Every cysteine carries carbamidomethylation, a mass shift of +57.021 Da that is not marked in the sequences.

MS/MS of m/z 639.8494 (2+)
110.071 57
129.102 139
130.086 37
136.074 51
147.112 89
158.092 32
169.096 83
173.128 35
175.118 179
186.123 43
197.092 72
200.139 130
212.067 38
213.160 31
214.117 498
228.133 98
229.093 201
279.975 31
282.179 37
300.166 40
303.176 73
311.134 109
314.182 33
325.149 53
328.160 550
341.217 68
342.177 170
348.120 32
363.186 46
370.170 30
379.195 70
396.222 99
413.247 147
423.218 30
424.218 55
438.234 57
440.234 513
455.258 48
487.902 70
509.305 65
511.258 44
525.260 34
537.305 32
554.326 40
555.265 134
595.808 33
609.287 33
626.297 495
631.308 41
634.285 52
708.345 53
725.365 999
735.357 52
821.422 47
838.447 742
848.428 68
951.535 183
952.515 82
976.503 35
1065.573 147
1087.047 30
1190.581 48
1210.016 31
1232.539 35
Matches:
- VNNLIVADHQR - 99%
Modifications: none
Cleavages seen: 9 of 10
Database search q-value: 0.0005
Neutral mass: 1277.684 Da
Fragment ions: {"imm. H": 110.07, "y1-NH3": 158.09, "y1": 175.12, "a2": 186.12, "b2-NH3": 197.09, "internal NL-CO": 200.14, "internal IV": 213.16, "b2": 214.12, "internal NL": 228.13, "internal NN": 229.09, "a3": 300.17, "y2": 303.18, "b3-NH3": 311.13, "b3": 328.16, "internal NLI": 341.22, "internal NNL": 342.18, "y6 2+": 363.19, "b4-NH3": 424.22, "y3": 440.23, "internal NNLI": 455.26, "b5-NH3": 537.31, "b5": 554.33, "y4": 555.27, "y5": 626.30, "y6-NH3": 708.35, "y6": 725.37, "y7-NH3": 821.42, "y7": 838.45, "y8": 951.54, "y9": 1065.57}

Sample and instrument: Enzyme: trypsin. The instrument used was Q Exactive HF-X.